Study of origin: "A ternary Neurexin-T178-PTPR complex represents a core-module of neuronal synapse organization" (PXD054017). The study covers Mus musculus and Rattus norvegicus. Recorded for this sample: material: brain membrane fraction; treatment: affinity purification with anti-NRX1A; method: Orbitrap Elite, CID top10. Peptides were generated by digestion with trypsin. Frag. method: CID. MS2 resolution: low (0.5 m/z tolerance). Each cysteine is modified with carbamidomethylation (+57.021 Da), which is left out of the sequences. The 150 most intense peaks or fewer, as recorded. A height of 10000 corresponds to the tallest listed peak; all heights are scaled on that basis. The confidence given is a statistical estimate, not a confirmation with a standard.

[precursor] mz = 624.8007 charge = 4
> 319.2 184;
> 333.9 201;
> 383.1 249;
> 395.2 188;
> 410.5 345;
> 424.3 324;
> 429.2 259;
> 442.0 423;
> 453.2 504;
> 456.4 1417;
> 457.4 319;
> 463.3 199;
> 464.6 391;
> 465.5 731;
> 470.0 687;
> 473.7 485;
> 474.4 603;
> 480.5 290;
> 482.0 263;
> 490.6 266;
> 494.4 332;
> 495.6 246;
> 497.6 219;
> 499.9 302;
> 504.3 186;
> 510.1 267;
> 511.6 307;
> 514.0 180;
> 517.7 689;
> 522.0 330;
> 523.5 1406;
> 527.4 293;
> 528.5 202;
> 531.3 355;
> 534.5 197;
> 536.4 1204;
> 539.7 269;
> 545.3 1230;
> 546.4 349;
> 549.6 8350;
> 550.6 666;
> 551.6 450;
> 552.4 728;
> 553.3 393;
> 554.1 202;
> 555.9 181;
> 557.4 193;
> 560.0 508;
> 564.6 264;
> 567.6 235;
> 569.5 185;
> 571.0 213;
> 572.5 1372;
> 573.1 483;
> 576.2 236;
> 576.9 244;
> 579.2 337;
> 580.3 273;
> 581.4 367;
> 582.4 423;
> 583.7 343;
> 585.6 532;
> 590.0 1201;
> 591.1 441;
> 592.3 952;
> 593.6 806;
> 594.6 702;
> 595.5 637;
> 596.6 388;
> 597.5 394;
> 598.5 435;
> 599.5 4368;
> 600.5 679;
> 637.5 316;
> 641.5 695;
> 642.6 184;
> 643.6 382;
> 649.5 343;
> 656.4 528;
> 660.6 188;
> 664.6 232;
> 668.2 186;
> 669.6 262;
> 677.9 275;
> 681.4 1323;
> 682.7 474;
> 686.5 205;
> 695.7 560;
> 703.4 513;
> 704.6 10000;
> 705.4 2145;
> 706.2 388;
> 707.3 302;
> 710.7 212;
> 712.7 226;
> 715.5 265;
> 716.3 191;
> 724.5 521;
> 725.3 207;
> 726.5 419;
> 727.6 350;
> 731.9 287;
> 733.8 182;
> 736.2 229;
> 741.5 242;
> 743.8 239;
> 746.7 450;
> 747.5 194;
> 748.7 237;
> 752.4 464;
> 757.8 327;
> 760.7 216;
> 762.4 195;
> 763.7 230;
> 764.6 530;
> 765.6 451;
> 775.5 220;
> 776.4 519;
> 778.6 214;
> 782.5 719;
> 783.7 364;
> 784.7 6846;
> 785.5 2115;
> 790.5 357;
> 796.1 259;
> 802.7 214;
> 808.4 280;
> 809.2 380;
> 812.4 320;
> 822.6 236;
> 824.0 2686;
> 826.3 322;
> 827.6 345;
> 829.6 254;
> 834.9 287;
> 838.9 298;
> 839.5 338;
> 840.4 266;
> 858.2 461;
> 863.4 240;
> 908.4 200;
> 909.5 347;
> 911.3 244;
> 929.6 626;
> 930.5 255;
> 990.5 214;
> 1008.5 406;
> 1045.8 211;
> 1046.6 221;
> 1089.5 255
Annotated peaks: {"456.4": "y4", "457.4": "y4 13C", "523.5": "y15+++", "536.4": "b9-H2O++", "545.3": "b9++", "552.4": "b5", "572.5": "y16+++", "599.5": "y12++", "681.4": "b6", "704.6": "y14++", "726.5": "y7", "782.5": "b7", "783.7": "b7 13C", "784.7": "y15++", "827.6": "y8"}
First choice: SHEVVETM[Oxidation]CPLPTATTGNVHTAK (confidence 99%)
Precursor mass error: -1.9 ppm; Bond coverage: 9 of 22; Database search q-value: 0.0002; Protein's organism: Mus musculus; Measured neutral mass: 2495.174 Da; Stretches of unproven order: S1-V5, P10-L11, P12-T15, G17-V19, H20-K23